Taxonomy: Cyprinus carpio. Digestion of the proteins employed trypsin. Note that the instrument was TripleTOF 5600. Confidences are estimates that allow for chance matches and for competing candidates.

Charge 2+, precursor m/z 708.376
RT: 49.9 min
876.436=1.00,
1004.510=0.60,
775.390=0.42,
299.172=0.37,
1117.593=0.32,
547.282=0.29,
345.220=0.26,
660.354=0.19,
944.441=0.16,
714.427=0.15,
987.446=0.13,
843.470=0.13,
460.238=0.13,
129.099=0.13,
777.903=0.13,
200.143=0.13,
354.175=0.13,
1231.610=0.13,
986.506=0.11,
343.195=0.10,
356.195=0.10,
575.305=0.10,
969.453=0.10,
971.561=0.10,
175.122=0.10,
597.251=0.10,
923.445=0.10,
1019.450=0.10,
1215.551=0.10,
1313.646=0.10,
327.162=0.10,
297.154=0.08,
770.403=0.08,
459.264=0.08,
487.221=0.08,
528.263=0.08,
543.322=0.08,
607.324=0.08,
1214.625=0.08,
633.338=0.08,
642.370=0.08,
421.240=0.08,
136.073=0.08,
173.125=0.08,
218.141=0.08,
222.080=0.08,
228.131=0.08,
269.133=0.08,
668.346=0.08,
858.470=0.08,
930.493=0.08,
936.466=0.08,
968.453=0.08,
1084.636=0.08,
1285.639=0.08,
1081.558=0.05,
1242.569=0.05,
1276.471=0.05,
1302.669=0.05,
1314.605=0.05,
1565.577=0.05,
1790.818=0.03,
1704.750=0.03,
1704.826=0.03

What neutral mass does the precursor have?
Multiplying (m/z − 1.00728) by 2 gives a neutral mass of 1414.737 Da.

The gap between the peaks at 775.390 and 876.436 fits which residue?
Spacing 101.046 -> threonine (T), residue mass 101.048.

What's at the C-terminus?
R = arginine.

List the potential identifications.
IANLQTDLSDGLR
Confidence in the match: firm, 99%
Also possible: n/a

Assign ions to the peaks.
175.122	y(1)
345.220	y(3)
547.282	y(5)
660.354	y(6)
775.390	y(7)
876.436	y(8)
1004.510	y(9)
1117.593	y(10)
1231.610	y(11)
1302.669	y(12)
299.172	b(3)
986.506	y(9)-18
1214.625	y(11)-17
607.324	y(11)-18^2
1285.639	y(12)-17
343.195	int LQT
356.195	int NLQ

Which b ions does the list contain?
b3.